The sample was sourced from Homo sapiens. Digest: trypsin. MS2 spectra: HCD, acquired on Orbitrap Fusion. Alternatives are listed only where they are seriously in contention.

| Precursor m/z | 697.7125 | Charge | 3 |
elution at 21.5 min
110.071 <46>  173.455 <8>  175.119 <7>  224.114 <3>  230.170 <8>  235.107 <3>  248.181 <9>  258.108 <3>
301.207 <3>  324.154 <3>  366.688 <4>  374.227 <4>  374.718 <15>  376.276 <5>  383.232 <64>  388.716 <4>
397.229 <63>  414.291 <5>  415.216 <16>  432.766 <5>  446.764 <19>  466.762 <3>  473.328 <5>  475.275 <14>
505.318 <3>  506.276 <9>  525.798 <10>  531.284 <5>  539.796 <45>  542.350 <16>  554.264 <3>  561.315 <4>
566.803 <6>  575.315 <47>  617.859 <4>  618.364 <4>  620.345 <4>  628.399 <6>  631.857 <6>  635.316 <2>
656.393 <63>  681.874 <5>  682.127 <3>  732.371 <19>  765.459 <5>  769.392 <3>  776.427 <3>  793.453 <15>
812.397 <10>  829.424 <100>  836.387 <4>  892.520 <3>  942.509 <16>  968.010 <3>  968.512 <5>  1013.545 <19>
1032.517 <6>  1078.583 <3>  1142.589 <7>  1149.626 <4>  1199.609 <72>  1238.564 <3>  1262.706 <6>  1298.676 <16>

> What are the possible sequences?
#1 (+229.16)-ALQNHVGEALPPEMVTR [99%]

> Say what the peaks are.
175.119 → y1
506.276 → y4
635.316 → y5
732.371 → y6
366.688 → y6^2
829.424 → y7
415.216 → y7^2
942.509 → y8
1013.545 → y9
1142.589 → y10
1199.609 → y11
1298.676 → y12
301.207 → b1
414.291 → b2
542.350 → b3
656.393 → b4
793.453 → b5
397.229 → b5^2
892.520 → b6
446.764 → b6^2
475.275 → b7^2
1078.583 → b8
539.796 → b8^2
1149.626 → b9
575.315 → b9^2
1262.706 → b10
631.857 → b10^2
812.397 → y7-NH3
776.427 → b5-NH3
388.716 → b5-NH3^2
466.762 → b7-NH3^2
531.284 → b8-NH3^2
566.803 → b9-NH3^2
628.399 → a4
765.459 → a5
258.108 → int GEA
324.154 → int PPE
554.264 → int PPEMV
110.071 → H immonium
230.170 → whole tag

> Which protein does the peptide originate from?
MTOR-associated protein MEAK7 (MEAK7, Q6P9B6), residues 49 to 65.

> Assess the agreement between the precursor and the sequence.
Error in ppm: +0.5 (calculated m/z 697.7121).

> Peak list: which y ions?
y1, y4, y5, y6, y7, y8, y9, y10, y11 and y12.

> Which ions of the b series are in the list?
b1, b2, b3, b4, b5, b6, b7, b8, b9 and b10.